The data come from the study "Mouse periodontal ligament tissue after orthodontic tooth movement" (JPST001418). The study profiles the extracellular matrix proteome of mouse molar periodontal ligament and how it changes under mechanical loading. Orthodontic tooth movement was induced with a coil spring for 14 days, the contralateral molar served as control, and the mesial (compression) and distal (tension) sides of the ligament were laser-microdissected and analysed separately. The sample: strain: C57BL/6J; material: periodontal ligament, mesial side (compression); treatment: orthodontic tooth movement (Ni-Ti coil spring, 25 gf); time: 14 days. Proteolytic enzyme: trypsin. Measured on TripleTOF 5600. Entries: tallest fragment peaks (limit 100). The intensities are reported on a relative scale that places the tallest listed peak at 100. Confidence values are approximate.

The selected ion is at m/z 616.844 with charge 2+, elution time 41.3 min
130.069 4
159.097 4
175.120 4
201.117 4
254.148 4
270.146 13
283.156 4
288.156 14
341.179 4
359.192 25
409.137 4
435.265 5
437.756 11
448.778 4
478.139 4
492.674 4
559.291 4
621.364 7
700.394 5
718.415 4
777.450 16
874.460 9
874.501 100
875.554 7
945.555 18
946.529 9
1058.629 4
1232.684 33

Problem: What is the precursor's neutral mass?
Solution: Applying (m/z − 1.00728) × 2 yields 1231.673 Da.

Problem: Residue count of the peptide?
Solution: Residues: 11.

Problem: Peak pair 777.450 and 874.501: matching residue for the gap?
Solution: Measured gap 97.051 versus residue mass 97.053: a match to proline (P).

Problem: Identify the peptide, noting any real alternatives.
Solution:
  SSLAPGVWFLR: 99%

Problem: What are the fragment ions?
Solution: 175.120: y_1, 270.146: b_3-H2O, 288.156: b_3, 341.179: b_4-H2O, 359.192: b_4, 435.265: y_3, 437.756: y_7²⁺, 621.364: y_4, 777.450: y_6, 874.501: y_7, 945.555: y_8, 1058.629: y_9, 1232.684: precursor

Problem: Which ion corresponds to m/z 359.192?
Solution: At m/z 359.192: b_4, corresponding to the first 4 residues (SSLA), charge 1+.

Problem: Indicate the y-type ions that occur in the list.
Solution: y1, y3, y4, y6, y7, y8 and y9.